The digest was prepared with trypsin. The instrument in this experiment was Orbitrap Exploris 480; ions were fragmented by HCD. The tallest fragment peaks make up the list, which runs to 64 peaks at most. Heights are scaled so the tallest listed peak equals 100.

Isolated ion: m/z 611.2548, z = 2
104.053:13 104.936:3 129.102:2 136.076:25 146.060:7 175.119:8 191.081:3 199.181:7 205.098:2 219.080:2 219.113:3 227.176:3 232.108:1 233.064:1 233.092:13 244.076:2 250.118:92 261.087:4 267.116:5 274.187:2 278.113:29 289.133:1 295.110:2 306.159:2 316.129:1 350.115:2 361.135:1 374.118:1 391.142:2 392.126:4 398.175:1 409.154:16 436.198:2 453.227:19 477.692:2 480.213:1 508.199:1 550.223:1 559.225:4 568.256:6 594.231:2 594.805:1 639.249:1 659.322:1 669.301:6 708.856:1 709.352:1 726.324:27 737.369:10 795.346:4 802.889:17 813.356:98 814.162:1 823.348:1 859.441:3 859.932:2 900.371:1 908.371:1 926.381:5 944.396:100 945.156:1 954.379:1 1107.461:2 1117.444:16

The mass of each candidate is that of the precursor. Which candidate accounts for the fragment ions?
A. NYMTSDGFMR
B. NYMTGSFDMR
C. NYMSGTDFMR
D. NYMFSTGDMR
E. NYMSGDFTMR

Option: C; peptide: NYMSGTDFMR. b and y ions with a match: 8 for A, 8 for B, 11 for C, 7 for D and 9 for E.

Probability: 0.99
What each peak is: 944.396 (y8), 813.356 (y7), 250.118 (a2), 278.113 (b2), 726.324 (y6), 136.076 (Y immonium), 453.227 (y3), 409.154 (b3), 104.053 (M immonium), 175.119 (y1), 669.301 (y5), 568.256 (y4), 926.381 (y8-18), 267.116 (internal YM-28), 795.346 (y7-18), 392.126 (b3-17), 261.087 (b2-17), 1107.461 (y9), 391.142 (b3-18), 436.198 (y3-17), 306.159 (y2), 295.110 (internal YM), 219.080 (internal MS), 398.175 (y7-18^2), 361.135 (internal SGTD), 289.133 (y2-17)